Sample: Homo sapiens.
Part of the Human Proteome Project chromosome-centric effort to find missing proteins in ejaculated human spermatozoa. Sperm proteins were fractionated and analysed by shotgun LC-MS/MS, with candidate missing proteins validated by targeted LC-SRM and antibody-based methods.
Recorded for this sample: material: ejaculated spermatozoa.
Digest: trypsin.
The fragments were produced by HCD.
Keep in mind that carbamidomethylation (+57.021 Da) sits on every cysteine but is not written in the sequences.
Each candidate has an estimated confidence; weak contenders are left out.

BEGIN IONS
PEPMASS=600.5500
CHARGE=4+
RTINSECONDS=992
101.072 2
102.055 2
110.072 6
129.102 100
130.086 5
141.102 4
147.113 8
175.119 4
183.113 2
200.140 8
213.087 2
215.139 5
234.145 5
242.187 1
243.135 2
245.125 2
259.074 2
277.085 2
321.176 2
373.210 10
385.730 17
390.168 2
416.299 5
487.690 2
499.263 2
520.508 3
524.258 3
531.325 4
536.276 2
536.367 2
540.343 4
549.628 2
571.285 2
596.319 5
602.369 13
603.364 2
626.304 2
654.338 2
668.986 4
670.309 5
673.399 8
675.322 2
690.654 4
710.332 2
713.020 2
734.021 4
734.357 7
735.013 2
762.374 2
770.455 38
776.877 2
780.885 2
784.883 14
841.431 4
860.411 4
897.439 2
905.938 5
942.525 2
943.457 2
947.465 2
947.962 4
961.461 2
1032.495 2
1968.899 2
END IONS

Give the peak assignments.
101.072 -> imm. Q, 102.055 -> imm. E, 129.102 -> y1-H2O+, 130.086 -> y1-NH3+, 147.113 -> y1+, 183.113 -> b2-NH3+, 200.140 -> b2+, 234.145 -> y2+, 321.176 -> y3+, 390.168 -> int IEM[+15.9949], 670.309 -> y12++, 710.332 -> y7+, 734.021 -> y19+++, 734.357 -> y13++, 784.883 -> y14++, 841.431 -> y15++, 897.439 -> y16-NH3++, 905.938 -> y16++

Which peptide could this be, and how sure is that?
AKIEM[+15.9949]EITKEREQSSSSQSSK [very strong]
Probable co-eluting peptide: LKGSGASSGDTAPAADKLR, charge 3, m/z 601.32; its peaks: 175.119 -> y1+, 242.187 -> b2+, 416.299 -> y3+, 531.325 -> y4+, 673.399 -> y6+, 770.455 -> y7+, 860.411 -> b10+, 961.461 -> b11+, 1032.495 -> b12+